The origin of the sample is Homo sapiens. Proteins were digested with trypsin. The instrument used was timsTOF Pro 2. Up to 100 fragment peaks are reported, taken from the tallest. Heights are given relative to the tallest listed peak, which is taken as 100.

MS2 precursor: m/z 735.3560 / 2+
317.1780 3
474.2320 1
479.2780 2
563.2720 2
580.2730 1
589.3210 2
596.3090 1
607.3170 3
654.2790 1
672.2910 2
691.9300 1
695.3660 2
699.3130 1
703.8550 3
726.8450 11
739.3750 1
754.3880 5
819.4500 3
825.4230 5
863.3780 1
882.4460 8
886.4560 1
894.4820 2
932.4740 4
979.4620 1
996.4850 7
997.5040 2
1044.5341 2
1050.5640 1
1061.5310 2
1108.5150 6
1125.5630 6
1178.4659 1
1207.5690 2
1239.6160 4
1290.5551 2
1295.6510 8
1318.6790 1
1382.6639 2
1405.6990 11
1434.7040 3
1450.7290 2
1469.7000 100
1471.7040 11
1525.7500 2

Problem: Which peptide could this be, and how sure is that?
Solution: SSGIENGAFQGM(ox)KK
Est. probability: 99%

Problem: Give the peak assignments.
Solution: 1469.7000 precursor | 726.8450 precursor-17^2+ | 882.4460 y8 | 996.4850 y9 | 1108.5150 y10-17 | 754.3880 y6 | 825.4230 y7 | 607.3170 y5 | 1061.5310 y10-64 | 563.2720 y10^2+ | 1382.6639 y13 | 863.3780 b9 | 979.4620 y9-17 | 1178.4659 b12-17

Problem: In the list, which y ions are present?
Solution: y5, y6, y7, y8, y9, y10 and y13.